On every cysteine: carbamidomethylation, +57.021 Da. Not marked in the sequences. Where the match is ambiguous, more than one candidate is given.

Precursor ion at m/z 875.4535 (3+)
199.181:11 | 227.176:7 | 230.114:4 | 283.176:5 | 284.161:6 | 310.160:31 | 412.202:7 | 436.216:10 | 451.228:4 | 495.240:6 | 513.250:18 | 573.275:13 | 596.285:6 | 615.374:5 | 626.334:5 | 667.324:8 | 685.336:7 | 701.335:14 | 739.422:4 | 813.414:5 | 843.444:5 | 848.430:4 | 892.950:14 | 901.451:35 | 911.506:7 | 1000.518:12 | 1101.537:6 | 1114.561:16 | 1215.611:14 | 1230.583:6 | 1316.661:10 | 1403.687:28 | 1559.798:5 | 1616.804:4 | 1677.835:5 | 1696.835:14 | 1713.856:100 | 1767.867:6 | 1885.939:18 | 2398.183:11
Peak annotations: 436.216 -> y4; 573.275 -> y5 +H; 701.335 -> y6 +Q; 901.451 -> y8 +TV; 451.228 -> y8(2+); 1000.518 -> y9 +V; 1114.561 -> y10 +N; 1215.611 -> y11 +T; 1316.661 -> y12 +T; 1403.687 -> y13 +S; 1616.804 -> y16 +GGV; 1713.856 -> y17 +P; 892.950 -> y18(2+) +A; 1885.939 -> y19 +T; 2398.183 -> y22 +TGK[Biotin]; 227.176 -> b2 +LI; 739.422 -> b5 +TGK[Biotin]; 911.506 -> b7 +TA; 1696.835 -> y17-NH3; 848.430 -> y17-H2O(2+); 1767.867 -> y18-NH3; 199.181 -> a2; 412.202 -> GK[Biotin] internal; 495.240 -> TGK[Biotin]-H2O internal; 513.250 -> TGK[Biotin] internal; 626.334 -> ITGK[Biotin] internal
Interpretation: LITGK[Biotin]TAPGGVSTTNVTVQHSSSR
Confidence: 90%
Mods: biotinylation on K5; Molecular formula: C110H186N34O38S; Calculated mass: 2623.3388 Da; Mass error: -0.0 ppm; Explained intensity: 79%; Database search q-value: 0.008; Precursor neutral mass: 2623.339 Da; Stretches of unproven order: T3-K5, G9-V11, T17-V18, S21-R24

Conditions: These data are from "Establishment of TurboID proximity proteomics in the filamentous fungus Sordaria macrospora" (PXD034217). The origin of the sample is Sordaria macrospora. Sample conditions: material: mycelium; medium: Sordaria Westergaard's medium with 50 nM biotin and 40 mg/L arginine; time: 4 days growth; treatment: biotin boost 10 µM, 30 min; extract: biotin affinity purification (Strep-Tactin). Digestion was done with trypsin. Mass spectrometer: Q Exactive HF. Fragments with a clear isotope pattern were recalculated as singly charged ions.